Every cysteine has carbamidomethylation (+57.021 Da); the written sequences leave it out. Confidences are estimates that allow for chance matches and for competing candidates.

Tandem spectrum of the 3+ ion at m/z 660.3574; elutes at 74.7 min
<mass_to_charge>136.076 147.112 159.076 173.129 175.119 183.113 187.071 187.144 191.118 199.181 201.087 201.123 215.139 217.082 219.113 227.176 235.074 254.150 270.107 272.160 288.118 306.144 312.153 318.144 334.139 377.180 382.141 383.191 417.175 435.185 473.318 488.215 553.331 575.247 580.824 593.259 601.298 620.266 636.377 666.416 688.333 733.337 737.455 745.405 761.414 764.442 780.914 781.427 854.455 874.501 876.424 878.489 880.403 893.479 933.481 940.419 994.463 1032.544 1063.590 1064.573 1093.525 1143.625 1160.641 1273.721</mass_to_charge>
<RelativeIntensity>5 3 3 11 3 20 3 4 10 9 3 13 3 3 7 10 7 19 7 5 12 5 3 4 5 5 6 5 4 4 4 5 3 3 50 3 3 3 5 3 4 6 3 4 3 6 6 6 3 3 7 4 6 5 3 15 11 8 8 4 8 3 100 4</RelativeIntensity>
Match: ISAFADTIPGLEQYAVRK
Posterior probability: 0.99
Alternative assignments: nothing close
Modifications: none
Formula: C90H143N23O27
Monoisotopic mass: 1978.0524 Da
Precursor mass error: -1.0 ppm
Share of listed intensity explained: 68%
Cleavages seen: 13 of 17
Source protein: T-complex protein 1 subunit theta (100116313, A0A7M7J578)
Residues: 428-445
Organism: Nasonia vitripennis
Order not fixed by the main ion series: D6-T7, G10-L11, A15-R17
Assigned peaks: 1160.64 = y10+, 580.82 = y10++, 183.11 = b2-H2O+, 254.15 = b3-H2O+, 201.12 = b2+, 288.12 = internal ADT, 173.13 = a2+, 191.12 = internal AF-CO, 1063.59 = y9+, 219.11 = internal AF, 270.11 = internal ADT-H2O, 780.91 = y14++, 764.44 = y6+, 893.48 = y7+, 306.14 = internal SAF, 136.08 = immonium Y, 636.38 = y5+, 334.14 = internal FAD, 272.16 = b3+, 377.18 = internal SAFA, 745.41 = y13++, 435.19 = internal FADT, 1273.72 = y11+, 187.14 = internal TI-CO, 473.32 = y4+, 688.33 = b7-H2O+, 854.46 = y15++, 933.48 = y17++, 187.07 = internal AD, 215.14 = internal TI, 147.11 = y1+, 217.08 = internal DT, 159.08 = internal SA

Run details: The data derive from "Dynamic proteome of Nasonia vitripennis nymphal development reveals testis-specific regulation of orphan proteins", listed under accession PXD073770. The sample was obtained from Nasonia vitripennis. Tissues crushed in liquid nitrogen, lysed in PBS with 0.1% SDS and protease inhibitors; 15 µg short-run SDS-PAGE, single band in-gel reduced, alkylated, trypsin-digested; label-free nanoLC-MS/MS on Q Exactive HF. Cleaved with trypsin. Instrument for these spectra: Q Exactive HF.